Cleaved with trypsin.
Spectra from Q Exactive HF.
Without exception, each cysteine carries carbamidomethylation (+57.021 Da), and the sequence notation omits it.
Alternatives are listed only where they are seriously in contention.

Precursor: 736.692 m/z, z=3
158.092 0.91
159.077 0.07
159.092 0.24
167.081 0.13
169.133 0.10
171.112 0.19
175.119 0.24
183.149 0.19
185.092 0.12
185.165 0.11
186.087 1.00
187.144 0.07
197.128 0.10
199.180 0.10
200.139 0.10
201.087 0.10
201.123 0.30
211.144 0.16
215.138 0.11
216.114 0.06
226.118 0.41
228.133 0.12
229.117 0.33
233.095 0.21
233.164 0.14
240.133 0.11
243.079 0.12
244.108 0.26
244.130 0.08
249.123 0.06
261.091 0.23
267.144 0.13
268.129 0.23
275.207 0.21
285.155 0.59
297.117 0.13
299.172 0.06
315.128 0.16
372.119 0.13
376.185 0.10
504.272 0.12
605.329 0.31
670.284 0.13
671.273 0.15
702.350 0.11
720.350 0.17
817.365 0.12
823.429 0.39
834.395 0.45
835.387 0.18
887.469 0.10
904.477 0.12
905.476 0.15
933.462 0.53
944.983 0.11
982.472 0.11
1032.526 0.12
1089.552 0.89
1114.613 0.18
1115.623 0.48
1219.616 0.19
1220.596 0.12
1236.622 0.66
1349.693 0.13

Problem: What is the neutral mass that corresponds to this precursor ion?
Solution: The m/z less the proton mass (1.00728), all multiplied by 3, is 2207.054 Da.

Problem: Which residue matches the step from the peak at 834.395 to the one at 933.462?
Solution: Peak-to-peak difference 99.067; matches valine (V), residue mass 99.068.

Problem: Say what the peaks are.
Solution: 275.207 = y2 +KK, 504.272 = y4 +ND, 605.329 = y5 +T, 720.350 = y6 +D, 834.395 = y7 +N, 933.462 = y8 +V, 1032.526 = y9 +V, 1089.552 = y10 +G, 1236.622 = y11 +F, 1349.693 = y12 +L, 186.087 = b2 +NA, 285.155 = b3 +V, 244.130 = y4-NH3^2, 817.365 = y7-NH3, 267.144 = b3-H2O, 268.129 = b3-NH3, 158.092 = a2, 171.112 = internal AV, 200.139 = internal NL-CO, 201.087 = internal EA, 201.123 = internal VE-CO, 228.133 = internal NL, 229.117 = internal VE, 233.095 = internal EM-CO, 243.079 = internal EM-H2O, 261.091 = internal EM, 297.117 = internal EAN-H2O, 299.172 = internal ANL, 315.128 = internal EAN

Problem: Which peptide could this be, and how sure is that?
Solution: NAVEMEANLFGVVNDTNDKK 99%